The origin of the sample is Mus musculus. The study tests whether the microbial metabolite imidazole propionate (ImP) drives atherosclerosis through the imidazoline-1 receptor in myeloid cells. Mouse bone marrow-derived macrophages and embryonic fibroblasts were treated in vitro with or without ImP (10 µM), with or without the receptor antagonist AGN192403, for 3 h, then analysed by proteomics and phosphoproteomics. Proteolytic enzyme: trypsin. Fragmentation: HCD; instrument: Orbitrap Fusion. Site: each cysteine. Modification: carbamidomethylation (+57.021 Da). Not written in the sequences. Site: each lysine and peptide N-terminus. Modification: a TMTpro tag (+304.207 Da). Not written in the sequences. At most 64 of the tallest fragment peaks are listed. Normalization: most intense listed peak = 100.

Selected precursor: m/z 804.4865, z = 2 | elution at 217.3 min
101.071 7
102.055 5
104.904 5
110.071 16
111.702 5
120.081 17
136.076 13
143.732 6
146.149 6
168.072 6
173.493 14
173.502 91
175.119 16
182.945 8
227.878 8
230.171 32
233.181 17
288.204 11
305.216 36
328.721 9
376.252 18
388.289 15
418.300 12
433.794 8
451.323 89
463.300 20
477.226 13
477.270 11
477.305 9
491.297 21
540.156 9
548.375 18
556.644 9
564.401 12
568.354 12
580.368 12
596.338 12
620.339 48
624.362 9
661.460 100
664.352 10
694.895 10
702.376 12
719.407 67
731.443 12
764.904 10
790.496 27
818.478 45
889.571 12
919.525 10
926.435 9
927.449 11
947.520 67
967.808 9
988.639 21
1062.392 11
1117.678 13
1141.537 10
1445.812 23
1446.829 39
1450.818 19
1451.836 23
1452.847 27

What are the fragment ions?
451.323  y1 +K
564.401  y2 +L
661.460  y3 +P
790.496  y4 +E
889.571  y5 +V
988.639  y6 +V
1117.678  y7 +E
491.297  b1 +W
620.339  b2 +E
719.407  b3 +V
818.478  b4 +V
947.520  b5 +E
463.300  a1
919.525  a5
102.055  immonium E
305.216  intact tag

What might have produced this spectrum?
* WEVVEPLK (secure, 99%)

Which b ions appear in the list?
b1, b2, b3, b4 and b5.

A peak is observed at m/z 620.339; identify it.
m/z 620.339: b2, the first 2 residues (WE), charge 1+.

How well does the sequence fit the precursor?
The m/z calculates to 804.4863, so the error is +0.3 ppm.

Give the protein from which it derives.
PX domain-containing protein kinase-like protein (Pxk, Q8BX57), residues 146 to 153.